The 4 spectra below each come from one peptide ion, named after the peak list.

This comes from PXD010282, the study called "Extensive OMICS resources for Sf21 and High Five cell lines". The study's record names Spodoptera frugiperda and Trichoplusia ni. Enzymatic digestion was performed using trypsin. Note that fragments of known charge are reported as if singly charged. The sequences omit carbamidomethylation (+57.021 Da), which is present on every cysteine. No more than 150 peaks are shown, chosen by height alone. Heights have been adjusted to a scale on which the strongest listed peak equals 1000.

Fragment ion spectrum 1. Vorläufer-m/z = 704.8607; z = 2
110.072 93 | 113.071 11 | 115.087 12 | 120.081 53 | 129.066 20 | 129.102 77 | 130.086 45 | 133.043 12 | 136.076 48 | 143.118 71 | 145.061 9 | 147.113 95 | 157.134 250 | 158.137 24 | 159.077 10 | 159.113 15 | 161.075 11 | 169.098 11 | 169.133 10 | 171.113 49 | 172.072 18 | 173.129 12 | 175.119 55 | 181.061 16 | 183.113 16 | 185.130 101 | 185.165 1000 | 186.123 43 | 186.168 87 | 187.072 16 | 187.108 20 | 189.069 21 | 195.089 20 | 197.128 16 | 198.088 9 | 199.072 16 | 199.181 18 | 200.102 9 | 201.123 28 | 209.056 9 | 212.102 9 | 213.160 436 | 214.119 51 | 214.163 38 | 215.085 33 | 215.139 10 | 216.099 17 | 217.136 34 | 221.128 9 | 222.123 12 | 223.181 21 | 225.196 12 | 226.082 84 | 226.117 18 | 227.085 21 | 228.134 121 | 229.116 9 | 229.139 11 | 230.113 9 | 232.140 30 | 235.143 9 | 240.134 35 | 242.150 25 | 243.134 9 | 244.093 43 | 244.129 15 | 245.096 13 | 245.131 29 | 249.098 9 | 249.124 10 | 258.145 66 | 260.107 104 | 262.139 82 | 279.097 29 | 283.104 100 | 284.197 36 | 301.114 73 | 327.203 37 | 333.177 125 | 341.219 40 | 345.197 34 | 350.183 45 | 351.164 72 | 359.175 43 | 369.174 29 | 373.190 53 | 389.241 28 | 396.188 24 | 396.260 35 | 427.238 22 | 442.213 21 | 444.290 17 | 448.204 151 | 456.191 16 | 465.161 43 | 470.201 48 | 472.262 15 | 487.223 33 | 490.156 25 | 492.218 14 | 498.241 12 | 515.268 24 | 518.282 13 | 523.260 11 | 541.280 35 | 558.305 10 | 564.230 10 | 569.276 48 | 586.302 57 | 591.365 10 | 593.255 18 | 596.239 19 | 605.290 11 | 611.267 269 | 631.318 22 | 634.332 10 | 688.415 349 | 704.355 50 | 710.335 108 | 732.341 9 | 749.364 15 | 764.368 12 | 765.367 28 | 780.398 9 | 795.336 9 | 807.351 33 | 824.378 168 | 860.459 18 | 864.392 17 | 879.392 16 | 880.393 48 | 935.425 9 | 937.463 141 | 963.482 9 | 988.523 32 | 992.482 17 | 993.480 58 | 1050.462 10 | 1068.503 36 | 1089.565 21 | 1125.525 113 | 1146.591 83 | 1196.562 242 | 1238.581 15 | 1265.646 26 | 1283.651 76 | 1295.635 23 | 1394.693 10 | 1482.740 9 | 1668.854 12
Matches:
1. IVAGMLNVYDADK: 0.99
Precursor error: +0.0 ppm | Intensity explained: 56% | Precursor neutral mass: 1407.707 Da
What each peak is:
129.066	int. AG
129.102	y1-H2O
130.086	y1-NH3
136.076	Y immonium
143.118	int. VA-CO
147.113	y1
159.077	int. DA-CO
161.075	int. GM-CO
171.113	int. VA
185.165	a2
186.123	int. NV-CO
186.168	a2 isotope
187.072	int. DA
189.069	int. GM
213.160	b2
214.119	int. NV
214.163	b2 isotope
217.136	int. ML-CO
228.134	int. LN
229.139	int. LN isotope
244.129	y2-H2O
245.131	int. ML
260.107	int. AGM
262.139	y2
279.097	int. YD
284.197	b3
327.203	int. LNV
333.177	y3
341.219	b4
359.175	int. MLN
373.190	int. AGML
448.204	y4
465.161	int. YDAD
472.262	b5
593.255	y5-H2O
611.267	y5
710.335	y6
807.351	y7-NH3
824.378	y7
937.463	y8
1068.503	y9
1125.525	y10
1196.562	y11
1295.635	y12

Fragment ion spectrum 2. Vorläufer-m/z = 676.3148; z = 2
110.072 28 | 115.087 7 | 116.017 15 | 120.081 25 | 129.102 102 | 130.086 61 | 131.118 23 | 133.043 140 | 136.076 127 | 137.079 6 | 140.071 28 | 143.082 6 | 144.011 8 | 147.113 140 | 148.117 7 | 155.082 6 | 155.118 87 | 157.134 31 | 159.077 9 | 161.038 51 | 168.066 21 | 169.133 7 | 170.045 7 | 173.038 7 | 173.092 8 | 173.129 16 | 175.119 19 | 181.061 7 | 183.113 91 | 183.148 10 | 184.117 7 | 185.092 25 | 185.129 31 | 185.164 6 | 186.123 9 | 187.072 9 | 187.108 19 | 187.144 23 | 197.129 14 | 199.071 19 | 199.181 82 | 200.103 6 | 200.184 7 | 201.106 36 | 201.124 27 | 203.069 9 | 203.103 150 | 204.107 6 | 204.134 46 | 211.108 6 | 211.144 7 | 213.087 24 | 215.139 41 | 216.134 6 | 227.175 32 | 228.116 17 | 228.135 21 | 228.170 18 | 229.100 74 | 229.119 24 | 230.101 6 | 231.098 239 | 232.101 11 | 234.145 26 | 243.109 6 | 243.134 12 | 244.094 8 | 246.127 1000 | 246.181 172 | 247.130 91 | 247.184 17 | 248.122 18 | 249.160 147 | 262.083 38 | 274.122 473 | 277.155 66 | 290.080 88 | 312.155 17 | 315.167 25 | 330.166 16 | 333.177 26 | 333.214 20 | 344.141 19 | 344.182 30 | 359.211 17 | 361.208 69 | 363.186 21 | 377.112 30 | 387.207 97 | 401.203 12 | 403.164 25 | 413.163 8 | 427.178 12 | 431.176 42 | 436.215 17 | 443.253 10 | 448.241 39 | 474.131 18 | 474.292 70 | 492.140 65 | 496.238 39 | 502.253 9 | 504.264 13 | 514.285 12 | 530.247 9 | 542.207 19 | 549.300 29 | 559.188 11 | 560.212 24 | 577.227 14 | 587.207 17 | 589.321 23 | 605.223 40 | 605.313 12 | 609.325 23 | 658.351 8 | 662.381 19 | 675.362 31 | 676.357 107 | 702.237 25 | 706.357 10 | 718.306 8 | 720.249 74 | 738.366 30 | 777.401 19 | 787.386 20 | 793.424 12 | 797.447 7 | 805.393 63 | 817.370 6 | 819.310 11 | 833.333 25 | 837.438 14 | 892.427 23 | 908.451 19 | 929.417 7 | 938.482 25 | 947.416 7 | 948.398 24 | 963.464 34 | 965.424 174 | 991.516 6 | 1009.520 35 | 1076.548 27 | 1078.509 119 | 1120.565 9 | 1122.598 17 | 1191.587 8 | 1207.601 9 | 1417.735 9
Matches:
1. CLICESDLDVK: 0.99
Precursor error: -0.7 ppm | Intensity explained: 54% | Precursor neutral mass: 1350.615 Da
What each peak is:
129.102	y1-H2O
130.086	y1-NH3
133.043	a1
147.113	y1
148.117	y1 isotope
199.181	int. LI-CO
200.184	int. LI-CO isotope
201.124	int. DL-CO
227.175	int. LI
228.170	y2-H2O
229.119	int. DL
246.127	a2
246.181	y2
247.130	a2 isotope
247.184	y2 isotope
262.083	int. CE-CO
274.122	b2
290.080	int. CE
330.166	y6-NH3^2
344.182	y3-NH3
359.211	a3
361.208	y3
377.112	int. CES
387.207	b3
403.164	int. ICE
431.176	int. SDLD
474.292	y4
492.140	int. CESD
589.321	y5
787.386	y7-H2O
805.393	y7
947.416	y8-H2O
948.398	y8-NH3
965.424	y8
1078.509	y9
1191.587	y10

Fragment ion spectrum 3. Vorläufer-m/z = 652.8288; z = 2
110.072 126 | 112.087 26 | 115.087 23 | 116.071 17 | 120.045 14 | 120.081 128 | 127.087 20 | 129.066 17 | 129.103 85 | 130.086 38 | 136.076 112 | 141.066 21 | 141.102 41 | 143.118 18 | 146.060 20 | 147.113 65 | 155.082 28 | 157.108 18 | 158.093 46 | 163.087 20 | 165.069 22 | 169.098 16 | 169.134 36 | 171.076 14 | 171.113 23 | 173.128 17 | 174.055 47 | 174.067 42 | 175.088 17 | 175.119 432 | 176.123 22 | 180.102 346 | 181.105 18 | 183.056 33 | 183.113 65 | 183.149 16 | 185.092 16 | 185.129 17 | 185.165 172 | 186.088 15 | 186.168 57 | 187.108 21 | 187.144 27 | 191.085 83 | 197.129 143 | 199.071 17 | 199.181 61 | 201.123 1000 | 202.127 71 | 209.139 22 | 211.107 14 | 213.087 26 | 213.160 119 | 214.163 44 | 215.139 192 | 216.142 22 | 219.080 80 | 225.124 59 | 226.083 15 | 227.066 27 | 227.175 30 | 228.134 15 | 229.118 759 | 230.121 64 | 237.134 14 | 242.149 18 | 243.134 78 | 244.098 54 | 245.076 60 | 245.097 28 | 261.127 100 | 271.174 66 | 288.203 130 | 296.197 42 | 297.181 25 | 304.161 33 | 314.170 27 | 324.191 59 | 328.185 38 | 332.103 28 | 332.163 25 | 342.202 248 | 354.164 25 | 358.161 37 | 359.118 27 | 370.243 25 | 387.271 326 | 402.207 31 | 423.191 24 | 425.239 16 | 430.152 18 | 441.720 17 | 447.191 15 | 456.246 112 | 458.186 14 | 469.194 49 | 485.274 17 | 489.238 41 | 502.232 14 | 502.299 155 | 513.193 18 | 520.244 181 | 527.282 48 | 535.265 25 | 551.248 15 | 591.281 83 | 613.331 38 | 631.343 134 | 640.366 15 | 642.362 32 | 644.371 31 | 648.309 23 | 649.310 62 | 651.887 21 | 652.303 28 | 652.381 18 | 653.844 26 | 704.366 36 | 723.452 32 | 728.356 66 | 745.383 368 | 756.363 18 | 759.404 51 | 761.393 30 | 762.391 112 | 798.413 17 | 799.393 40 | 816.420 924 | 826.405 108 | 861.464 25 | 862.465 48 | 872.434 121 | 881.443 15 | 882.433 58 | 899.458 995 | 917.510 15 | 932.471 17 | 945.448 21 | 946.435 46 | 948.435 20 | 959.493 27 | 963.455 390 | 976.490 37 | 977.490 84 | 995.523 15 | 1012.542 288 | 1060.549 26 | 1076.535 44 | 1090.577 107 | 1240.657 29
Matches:
1. DLIM[Oxidation]ANEDVLR: 0.99
Precursor error: -0.9 ppm | Intensity explained: 64% | Precursor neutral mass: 1303.643 Da
What each peak is:
112.087	R-NH3 immonium
157.108	y1-H2O
158.093	y1-NH3
175.119	y1
176.123	y1 isotope
185.165	int. VL-CO
186.088	int. AN
186.168	int. VL-CO isotope
191.085	int. M[Oxidation]A-CO
199.181	int. LI-CO
201.123	a2
202.127	a2 isotope
211.107	b2-H2O
213.160	int. VL
214.163	int. VL isotope
219.080	int. M[Oxidation]A
227.066	int. ED-H2O
227.175	int. LI
229.118	b2
230.121	b2 isotope
245.076	int. ED
261.127	int. IM[Oxidation]
271.174	y2-NH3
288.203	y2
324.191	b3-H2O
328.185	int. DVL
332.163	int. IM[Oxidation]A
342.202	b3
359.118	int. NED
370.243	y3-NH3
387.271	y3
425.239	b4-CH4SO
458.186	int. NEDV
485.274	y4-NH3
489.238	b4
502.299	y4
613.331	y5-H2O
631.343	y5
728.356	y6-NH3
745.383	y6
798.413	y7-H2O
799.393	y7-NH3
816.420	y7
899.458	y8-CH4SO
945.448	y8-H2O
946.435	y8-NH3
963.455	y8
1012.542	y9-CH4SO
1076.535	y9

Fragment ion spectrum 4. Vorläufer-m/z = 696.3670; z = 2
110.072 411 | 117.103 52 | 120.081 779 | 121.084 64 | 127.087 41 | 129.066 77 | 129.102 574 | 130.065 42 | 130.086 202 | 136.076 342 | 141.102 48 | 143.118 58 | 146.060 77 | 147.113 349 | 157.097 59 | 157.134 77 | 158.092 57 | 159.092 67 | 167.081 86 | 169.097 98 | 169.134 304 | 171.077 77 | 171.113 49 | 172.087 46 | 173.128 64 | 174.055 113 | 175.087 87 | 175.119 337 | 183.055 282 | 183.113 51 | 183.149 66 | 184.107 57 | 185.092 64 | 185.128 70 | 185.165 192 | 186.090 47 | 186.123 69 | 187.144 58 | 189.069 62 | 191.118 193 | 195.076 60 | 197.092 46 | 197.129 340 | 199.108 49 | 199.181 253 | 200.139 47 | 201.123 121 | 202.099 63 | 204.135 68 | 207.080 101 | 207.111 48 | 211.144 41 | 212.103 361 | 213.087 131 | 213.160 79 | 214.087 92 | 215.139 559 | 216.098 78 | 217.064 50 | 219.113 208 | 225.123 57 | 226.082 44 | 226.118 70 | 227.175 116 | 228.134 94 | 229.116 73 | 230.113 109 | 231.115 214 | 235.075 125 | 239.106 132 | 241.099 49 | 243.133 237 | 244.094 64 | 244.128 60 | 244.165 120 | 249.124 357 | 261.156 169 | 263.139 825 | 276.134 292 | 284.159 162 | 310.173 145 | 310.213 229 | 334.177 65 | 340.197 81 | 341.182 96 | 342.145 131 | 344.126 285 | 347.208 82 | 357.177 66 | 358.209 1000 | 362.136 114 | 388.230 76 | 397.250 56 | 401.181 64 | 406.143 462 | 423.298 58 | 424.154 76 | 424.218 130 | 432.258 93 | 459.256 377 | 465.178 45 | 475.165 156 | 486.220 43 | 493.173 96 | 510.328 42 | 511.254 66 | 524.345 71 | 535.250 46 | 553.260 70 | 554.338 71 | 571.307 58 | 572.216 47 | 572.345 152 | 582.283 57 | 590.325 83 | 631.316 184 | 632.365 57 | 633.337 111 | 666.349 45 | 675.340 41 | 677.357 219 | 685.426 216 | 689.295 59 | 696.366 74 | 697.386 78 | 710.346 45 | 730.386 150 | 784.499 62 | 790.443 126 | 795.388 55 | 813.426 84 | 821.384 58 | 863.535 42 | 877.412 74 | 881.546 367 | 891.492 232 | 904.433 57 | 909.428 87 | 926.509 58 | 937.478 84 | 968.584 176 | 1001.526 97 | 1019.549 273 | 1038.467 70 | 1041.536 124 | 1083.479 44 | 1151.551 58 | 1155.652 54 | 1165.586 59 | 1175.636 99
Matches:
1. EFM[Oxidation]SPVILTPNK: 0.99
Precursor error: +2.0 ppm | Intensity explained: 31% | Precursor neutral mass: 1390.719 Da
What each peak is:
120.081	F immonium
121.084	F immonium isotope
129.102	y1-H2O
130.086	y1-NH3
147.113	y1
244.128	y2-NH3
249.124	a2
261.156	y2
284.159	int. SPV
310.213	int. PVI
340.197	y3-H2O
341.182	y3-NH3
358.209	y3
406.143	b3-H2O
423.298	int. PVIL
424.154	b3
459.256	y4
493.173	b4-H2O
524.345	int. PVILT
572.345	y5
685.426	y6
689.295	b6-H2O
696.366	parent^2
784.499	y7
863.535	y8-H2O
881.546	y8
968.584	y9